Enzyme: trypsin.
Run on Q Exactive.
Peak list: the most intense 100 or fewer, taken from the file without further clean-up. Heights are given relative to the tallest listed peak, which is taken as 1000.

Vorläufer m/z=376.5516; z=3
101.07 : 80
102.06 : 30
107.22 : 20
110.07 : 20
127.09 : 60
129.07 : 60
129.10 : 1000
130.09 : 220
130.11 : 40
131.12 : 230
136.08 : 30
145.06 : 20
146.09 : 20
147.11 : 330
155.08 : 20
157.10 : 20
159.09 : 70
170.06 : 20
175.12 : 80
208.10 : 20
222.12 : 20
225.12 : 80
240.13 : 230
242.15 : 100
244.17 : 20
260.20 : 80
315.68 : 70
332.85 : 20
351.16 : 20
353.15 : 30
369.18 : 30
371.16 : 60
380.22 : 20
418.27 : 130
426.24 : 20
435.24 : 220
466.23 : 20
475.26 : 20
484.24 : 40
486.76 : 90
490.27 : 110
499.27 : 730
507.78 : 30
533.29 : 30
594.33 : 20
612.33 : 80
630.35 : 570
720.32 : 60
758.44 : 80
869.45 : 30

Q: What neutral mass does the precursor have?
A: The expression (m/z − 1.00728) × 3 evaluates to 1126.633 Da.

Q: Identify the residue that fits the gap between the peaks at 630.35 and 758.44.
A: The match is lysine (K): gap 128.09, residue mass 128.09.

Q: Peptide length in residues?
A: Residues: 10.

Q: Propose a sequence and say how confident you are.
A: LQQKPDGTIK [0.99]

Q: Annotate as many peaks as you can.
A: 129.10 = y(1)-H2O+, 499.27 = y(9)-NH3++, 630.35 = y(6)+, 147.11 = y(1)+, 130.09 = y(1)-NH3+, 435.24 = y(8)-NH3++, 418.27 = y(4)+, 242.15 = b(2)+, 101.07 = immonium Q, 225.12 = b(2)-NH3+, 260.20 = y(2)+, 612.33 = y(6)-H2O+, 758.44 = y(7)+, 315.68 = y(6)++, 371.16 = int PDGT, 130.11 = y(1)-H2O+ isotope, 484.24 = int PDGTI, 507.78 = y(9)++, 533.29 = y(5)+